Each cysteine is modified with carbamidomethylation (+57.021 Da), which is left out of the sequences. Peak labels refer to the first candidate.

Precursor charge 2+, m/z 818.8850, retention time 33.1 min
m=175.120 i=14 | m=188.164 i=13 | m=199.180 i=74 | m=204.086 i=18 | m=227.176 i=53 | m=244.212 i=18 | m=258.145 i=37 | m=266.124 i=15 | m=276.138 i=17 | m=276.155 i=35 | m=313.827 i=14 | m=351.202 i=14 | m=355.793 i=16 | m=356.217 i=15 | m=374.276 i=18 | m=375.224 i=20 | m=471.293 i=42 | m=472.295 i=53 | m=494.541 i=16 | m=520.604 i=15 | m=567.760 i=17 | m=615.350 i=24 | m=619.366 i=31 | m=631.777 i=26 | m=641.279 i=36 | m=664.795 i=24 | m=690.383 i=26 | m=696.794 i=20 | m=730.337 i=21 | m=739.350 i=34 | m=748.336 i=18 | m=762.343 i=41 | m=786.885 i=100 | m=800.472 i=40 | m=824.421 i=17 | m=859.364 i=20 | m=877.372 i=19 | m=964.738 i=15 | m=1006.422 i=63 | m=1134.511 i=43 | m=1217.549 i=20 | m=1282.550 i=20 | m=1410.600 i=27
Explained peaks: 786.885 precursor-CH4SO^2 | 199.180 a2 | 1006.422 y8 | 227.176 b2 | 1134.511 y9 | 762.343 y12^2 | 258.145 y2-H2O | 641.279 y10^2 | 276.155 y2 | 1410.600 y11 | 631.777 b10^2 | 1217.549 y10-CH4SO | 696.794 y11-H2O^2 | 375.224 y3 | 859.364 y7-H2O | 877.372 y7 | 748.336 y6 | 567.760 y9^2 | 276.138 int. M[Oxidation]K | 356.217 b3
Proposed sequence: ILEM[Oxidation]KEEEEDVEK - 99%
Intensity explained: 57% | Bonds covered: 9 of 12 | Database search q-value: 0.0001 | Source protein: WD domain containing protein (EHI_103410, A0A8U0WQ03) | Taxon: Entamoeba histolytica | Order taken from the database: E8-D10, E12-K13

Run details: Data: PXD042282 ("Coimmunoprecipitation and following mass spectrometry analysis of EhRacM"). The specimen is from Entamoeba histolytica HM-1:IMSS. The sample: strain: HM-1:IMSS; material: trophozoites; genotype: empty vector (pEhEx-HA mock); treatment: DSP crosslinking; medium: BIS medium; extract: anti-HA co-immunoprecipitation eluate. The peptides come from proteins digested with trypsin. Mass spectrometer used: Orbitrap Fusion Lumos.